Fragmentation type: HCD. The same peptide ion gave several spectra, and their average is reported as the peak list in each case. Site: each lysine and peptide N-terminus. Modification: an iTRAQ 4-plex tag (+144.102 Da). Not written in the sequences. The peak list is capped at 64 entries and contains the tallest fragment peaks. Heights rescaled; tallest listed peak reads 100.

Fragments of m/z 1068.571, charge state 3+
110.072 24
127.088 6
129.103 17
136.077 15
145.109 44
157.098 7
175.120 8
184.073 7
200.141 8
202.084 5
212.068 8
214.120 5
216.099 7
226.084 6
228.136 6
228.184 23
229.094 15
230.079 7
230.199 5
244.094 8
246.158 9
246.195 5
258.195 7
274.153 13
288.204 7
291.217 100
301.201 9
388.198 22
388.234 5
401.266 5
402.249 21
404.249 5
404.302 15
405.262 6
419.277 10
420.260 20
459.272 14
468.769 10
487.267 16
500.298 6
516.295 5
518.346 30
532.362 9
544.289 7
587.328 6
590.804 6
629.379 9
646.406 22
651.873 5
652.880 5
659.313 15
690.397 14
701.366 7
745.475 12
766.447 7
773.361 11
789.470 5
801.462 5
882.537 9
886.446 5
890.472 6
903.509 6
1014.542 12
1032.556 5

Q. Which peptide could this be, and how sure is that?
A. ENVGDNIKENVGDNIKENVGDNIK
Probability correct: 0.99

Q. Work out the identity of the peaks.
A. 129.10 -> internal-VG-CO, 145.11 -> cleaved tag, 157.10 -> internal-VG, 200.14 -> internal-NI-CO, 202.08 -> internal-DN-CO, 214.12 -> internal-NV, 216.10 -> internal-EN-CO, 226.08 -> internal-EN-H2O, 228.14 -> internal-NI, 230.08 -> internal-DN, 244.09 -> internal-EN, 246.16 -> a1, 274.15 -> b1, 291.22 -> y1, 388.20 -> b2, 402.25 -> internal-KE, 404.30 -> y2, 459.27 -> a3, 487.27 -> b3, 516.30 -> a4, 518.35 -> y3, 544.29 -> b4, 629.38 -> internal-NIKE, 652.88 -> y9++, 659.31 -> b5, 690.40 -> y5, 701.37 -> b10++, 766.45 -> y11++, 773.36 -> b6, 789.47 -> y6, 886.45 -> b7, 903.51 -> y7, 1014.54 -> y8-H2O, 1032.56 -> y8

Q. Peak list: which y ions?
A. y1, y2, y3, y5, y6, y7, y8, y9 and y11.

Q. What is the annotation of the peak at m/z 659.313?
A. The ion b5 accounts for m/z 659.313: the first 5 residues (ENVGD), charge 1+.

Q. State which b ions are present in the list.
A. b1, b2, b3, b4, b5, b6, b7 and b10.